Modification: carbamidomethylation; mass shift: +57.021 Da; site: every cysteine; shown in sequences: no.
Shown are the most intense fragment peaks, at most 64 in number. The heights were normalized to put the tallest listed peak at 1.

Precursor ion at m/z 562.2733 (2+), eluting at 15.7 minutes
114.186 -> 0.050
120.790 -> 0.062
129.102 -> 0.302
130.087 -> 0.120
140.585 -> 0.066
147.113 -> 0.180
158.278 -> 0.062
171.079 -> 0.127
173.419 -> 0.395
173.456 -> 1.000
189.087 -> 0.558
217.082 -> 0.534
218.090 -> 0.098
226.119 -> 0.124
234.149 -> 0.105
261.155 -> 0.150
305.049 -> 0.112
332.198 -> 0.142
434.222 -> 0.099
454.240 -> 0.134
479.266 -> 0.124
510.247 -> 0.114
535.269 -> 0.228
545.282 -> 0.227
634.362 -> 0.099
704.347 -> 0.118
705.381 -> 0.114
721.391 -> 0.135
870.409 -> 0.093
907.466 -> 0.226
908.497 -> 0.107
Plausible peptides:
  SEADNKFANK	almost certain, 99%
Modified residues: none; Formula: C47H74N14O18; Error: +1.3 ppm; Bond coverage: 6 of 9; Source protein: Hep/Hag repeat protein (HMPREF0397_0351, D5RAW6); Measured neutral mass: 1122.532 Da
Ion assignments:
129.102	y1-H2O
130.087	y1-NH3
147.113	y1
189.087	a2
217.082	b2
261.155	y2
332.198	y3
454.240	y8 2+
479.266	y4
510.247	y9-NH3 2+
721.391	y6
907.466	y8

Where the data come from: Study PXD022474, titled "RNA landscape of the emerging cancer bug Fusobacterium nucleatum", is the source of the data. Species sampled: Fusobacterium nucleatum subsp. nucleatum ATCC 23726. Proteolysis was carried out with trypsin. Instrument = Orbitrap Fusion; fragmentation = HCD.